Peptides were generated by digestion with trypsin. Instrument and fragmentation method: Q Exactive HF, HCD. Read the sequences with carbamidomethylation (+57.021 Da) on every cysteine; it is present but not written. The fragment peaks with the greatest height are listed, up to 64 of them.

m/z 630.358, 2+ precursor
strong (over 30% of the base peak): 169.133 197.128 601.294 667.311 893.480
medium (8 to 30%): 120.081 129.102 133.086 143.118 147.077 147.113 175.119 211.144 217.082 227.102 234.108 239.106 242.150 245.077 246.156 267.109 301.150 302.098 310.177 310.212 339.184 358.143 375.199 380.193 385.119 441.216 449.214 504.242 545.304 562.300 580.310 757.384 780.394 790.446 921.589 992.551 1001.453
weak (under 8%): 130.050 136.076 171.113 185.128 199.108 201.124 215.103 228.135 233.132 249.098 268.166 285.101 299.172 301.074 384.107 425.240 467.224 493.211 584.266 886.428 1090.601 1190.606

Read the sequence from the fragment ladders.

The precursor, m/z 630.358 with charge state 2+, has neutral mass 1258.701 Da.

Start at 19.018 (water plus a proton) and follow the y series from the C-terminus:
y1 147.113: +128.095 = K
y2 310.177: +163.064 = Y
y3 441.216: +131.039 = M
y5 667.311: +226.095 = maybe E + P; order not shown
y6 780.394: +113.083 = L/I
y7 893.480: +113.086 = L/I
y8 992.551: +99.071 = V
From the last y ion to the intact peptide (MH+): 267.16 = residues not identified by this step

b ions: N-terminus first, starting mass one proton (1.007):
b2 171.113: +170.106 = maybe A + V, or G + L/I; order not shown
b3 268.166: +97.053 = P

Together the steps give [170.106]PVLL[226.095]MYK, with each open stretch written as its mass. Mass does not tell L from I, so L stands for either.

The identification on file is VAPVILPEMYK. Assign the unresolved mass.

170.106: VA, 170.106 by calculation
226.095: PE, 226.095 by calculation
Total: 1258.700 Da calculated, 1258.701 Da from the precursor.

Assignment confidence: secure
Peak identities: 129.10 y1-H2O, 136.08 Imm-Y, 143.12 a2, 147.11 y1, 171.11 b2, 268.17 b3, 310.18 y2, 310.21 int(PVI), 358.14 int(PEM), 441.22 y3, 545.30 y9^2+, 667.31 y5, 780.39 y6, 893.48 y7, 992.55 y8